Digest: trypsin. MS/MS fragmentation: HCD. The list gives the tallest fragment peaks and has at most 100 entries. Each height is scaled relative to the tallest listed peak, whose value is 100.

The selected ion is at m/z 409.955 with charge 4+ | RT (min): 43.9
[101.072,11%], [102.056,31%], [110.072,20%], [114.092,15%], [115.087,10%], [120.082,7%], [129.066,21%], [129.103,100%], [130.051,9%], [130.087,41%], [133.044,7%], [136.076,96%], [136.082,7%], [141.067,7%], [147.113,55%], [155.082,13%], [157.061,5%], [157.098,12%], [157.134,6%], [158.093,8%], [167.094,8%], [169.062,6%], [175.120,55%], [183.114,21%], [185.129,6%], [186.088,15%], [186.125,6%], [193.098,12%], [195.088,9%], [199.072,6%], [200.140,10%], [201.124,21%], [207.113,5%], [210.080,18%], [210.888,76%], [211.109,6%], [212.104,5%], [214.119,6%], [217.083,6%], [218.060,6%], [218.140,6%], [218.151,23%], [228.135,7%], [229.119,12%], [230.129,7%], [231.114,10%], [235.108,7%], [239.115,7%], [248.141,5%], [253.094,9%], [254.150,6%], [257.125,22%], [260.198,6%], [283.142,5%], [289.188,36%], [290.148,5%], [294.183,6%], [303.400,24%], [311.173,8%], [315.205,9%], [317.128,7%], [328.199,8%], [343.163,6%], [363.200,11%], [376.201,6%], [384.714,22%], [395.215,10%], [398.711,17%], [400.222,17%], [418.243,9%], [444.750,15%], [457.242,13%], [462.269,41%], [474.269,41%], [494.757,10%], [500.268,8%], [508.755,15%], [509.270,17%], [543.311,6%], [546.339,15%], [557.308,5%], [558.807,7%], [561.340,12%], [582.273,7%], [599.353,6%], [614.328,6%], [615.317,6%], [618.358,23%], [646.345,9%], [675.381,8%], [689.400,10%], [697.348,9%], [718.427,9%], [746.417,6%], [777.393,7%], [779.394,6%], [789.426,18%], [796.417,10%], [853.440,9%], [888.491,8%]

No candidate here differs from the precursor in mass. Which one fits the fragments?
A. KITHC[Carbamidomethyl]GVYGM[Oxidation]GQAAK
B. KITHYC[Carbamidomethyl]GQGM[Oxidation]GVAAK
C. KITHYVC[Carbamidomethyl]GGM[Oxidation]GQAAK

The answer is A.

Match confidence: 0.99
Peak identities: y1-H2O at 129.103 | Y immonium at 136.076 | y1 at 147.113 | y1-NH3 at 130.087 | y5 at 474.269 | y3 at 289.188 | y2 at 218.151 | internal-GQA at 257.125 | y2-NH3 at 201.124 | H immonium at 110.072 | y4-NH3 at 400.222 | b7++ at 398.711 | b9++ at 508.755 | y5-NH3 at 457.242 | Q immonium at 101.072 | b7 at 796.417 | y2-H2O at 200.140 | b6 at 697.348 | b10++ at 582.273 | y8-CH4SO at 777.393 | C(cam) immonium at 133.044 | internal-C[Carbamidomethyl]GV at 317.128 | y7-CH4SO at 614.328 | b7-NH3 at 779.394 | y6-CH4SO at 557.308
Further peaks fit a co-eluting peptide: VGGSSEVEVNEKKDR/4 at m/z 408.96, with b2 at 157.098 | y1 at 175.120 | b3 at 214.119 | y2 at 290.148 | y3 at 418.243 | y4 at 546.339 | y5 at 675.381 | y6 at 789.426 | y7 at 888.491